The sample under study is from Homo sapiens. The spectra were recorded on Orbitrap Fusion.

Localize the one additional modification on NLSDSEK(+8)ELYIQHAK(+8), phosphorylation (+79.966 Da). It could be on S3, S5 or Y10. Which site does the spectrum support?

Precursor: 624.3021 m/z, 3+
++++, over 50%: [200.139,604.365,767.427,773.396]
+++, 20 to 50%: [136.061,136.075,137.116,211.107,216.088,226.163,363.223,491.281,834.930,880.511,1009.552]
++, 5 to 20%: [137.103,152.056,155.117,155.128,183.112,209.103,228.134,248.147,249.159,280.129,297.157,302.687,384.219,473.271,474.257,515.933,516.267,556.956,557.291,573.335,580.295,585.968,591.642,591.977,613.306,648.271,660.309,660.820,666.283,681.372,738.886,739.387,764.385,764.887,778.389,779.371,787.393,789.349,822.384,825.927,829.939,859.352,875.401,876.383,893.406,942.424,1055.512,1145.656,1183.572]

Evidence: y11^2 at 681.372 and y12^2 at 738.886. Fits S3. Does not fit S5. What is seen for y6 at 767.427, y7 at 880.511 and y8 at 1009.552 fits S3 and does not fit Y10. The site is S3, and the peptide is written NLS(ph)DSEK(+8)ELYIQHAK(+8).

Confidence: 99%
Ions assigned:
200.14	a2
767.43	y6
773.40	y13-H3PO4^2
604.37	y5
363.22	y3
880.51	y7
491.28	y4
136.08	Y immonium
1009.55	y8
137.12	y1-H2O
211.11	b2-NH3
226.16	y2
474.26	y4-NH3
228.13	b2
384.22	y6^2
473.27	y4-H2O
209.10	internal-HA
681.37	y11^2
739.39	y12^2 isotope
591.98	prec-H3PO4^3 isotope
738.89	y12^2
297.16	b3-H3PO4
591.64	prec-H3PO4^3
573.34	y9^2
829.94	y14-H3PO4^2
822.38	y13^2
893.41	b8-H3PO4
1145.66	y9
155.13	y1
302.69	y5^2